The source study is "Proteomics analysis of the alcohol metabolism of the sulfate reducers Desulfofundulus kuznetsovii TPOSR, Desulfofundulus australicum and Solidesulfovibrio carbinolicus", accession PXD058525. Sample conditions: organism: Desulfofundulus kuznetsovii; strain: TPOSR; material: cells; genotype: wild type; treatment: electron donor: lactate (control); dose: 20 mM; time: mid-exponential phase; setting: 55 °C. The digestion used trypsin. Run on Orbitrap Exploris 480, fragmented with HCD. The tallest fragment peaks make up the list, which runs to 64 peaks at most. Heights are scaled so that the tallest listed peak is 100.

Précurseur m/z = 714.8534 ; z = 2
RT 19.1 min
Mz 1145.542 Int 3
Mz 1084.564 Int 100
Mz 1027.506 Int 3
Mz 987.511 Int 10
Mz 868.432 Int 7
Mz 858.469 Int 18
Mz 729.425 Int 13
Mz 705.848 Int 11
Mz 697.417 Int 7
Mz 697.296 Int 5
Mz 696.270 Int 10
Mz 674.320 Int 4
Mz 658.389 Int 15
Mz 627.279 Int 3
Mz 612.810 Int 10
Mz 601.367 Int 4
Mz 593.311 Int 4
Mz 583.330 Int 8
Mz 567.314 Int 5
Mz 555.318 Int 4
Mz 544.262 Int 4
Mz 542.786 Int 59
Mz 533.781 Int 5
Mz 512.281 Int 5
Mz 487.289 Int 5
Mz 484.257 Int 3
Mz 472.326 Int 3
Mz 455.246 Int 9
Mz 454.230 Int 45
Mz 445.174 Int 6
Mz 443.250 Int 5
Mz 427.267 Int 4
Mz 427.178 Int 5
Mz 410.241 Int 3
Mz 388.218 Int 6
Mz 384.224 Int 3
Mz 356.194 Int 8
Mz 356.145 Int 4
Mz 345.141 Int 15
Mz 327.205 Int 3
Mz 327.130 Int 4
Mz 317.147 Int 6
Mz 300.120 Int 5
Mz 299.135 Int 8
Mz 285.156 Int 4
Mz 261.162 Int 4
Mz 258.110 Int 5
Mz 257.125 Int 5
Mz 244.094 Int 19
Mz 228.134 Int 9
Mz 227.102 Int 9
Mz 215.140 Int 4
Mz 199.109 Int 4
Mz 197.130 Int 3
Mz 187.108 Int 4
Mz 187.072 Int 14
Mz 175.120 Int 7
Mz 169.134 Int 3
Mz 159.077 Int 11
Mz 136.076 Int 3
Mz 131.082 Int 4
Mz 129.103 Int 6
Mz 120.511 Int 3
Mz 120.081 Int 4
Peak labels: 159.08: a2, 175.12: y1, 187.07: b2, 199.11: int TP, 227.10: int PE, 244.09: b3, 258.11: int EAG, 317.15: a4, 327.13: b4-H2O, 345.14: b4, 356.15: int PEE, 472.33: y4, 533.78: y10-H2O^2, 542.79: y10^2, 593.31: y11^2, 601.37: y5, 612.81: y12-H2O^2, 658.39: y6, 705.85: precursor-H2O^2, 729.43: y7, 858.47: y8, 987.51: y9, 1084.56: y10
Peptide: DAGTPEEAGEIIAR (firm)
PTMs: none | Monoisotopic mass: 1427.6892 Da | From protein: PD-(D/E)XK nuclease family transposase (SAMN02745218_02221, A0A1M5BIG5) | Neutral mass: 1427.692 Da | Stretches of unproven order: D1-A2, I11-A13